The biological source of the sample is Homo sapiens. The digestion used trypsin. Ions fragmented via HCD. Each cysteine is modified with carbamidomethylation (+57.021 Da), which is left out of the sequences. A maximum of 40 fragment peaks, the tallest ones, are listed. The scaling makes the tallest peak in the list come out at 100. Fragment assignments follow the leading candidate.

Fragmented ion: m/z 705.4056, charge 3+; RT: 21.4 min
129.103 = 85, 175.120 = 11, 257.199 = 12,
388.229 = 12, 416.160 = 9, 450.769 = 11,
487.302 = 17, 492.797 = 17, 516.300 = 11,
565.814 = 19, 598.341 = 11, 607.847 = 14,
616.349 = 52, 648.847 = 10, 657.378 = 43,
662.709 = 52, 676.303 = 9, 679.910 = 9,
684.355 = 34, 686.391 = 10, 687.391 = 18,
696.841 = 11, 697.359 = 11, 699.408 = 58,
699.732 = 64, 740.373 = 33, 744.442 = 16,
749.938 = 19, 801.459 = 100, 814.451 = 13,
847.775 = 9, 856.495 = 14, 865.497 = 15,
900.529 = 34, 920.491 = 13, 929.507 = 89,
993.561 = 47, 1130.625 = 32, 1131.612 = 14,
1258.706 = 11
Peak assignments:
129.103: b2 2+
175.120: y1
257.199: b2
388.229: y4
450.769: y9 2+
487.302: y5
492.797: b8 2+
565.814: y11 2+
598.341: y6-H2O
607.847: b10 2+
616.349: y6
657.378: b11 2+
662.709: y18 3+
699.408: p-H2O 3+
699.732: p-NH3 3+
744.442: y7
749.938: b13 2+
801.459: y8
814.451: b14 2+
856.495: b7
900.529: y9
920.491: y17-H2O 2+
929.507: y17 2+
993.561: y18 2+
1130.625: y11
1258.706: y12
Candidate: KKENEKVKTEVGKEVAAAR
Probability: 99%
Modifications: none | Chemical formula: C90H160N28O30 | Mass error: +4.5 ppm | Matched intensity: 81% | Organism: Homo sapiens | Neutral mass: 2113.195 Da | Order not fixed by the main ion series: E3-V7, T9-E10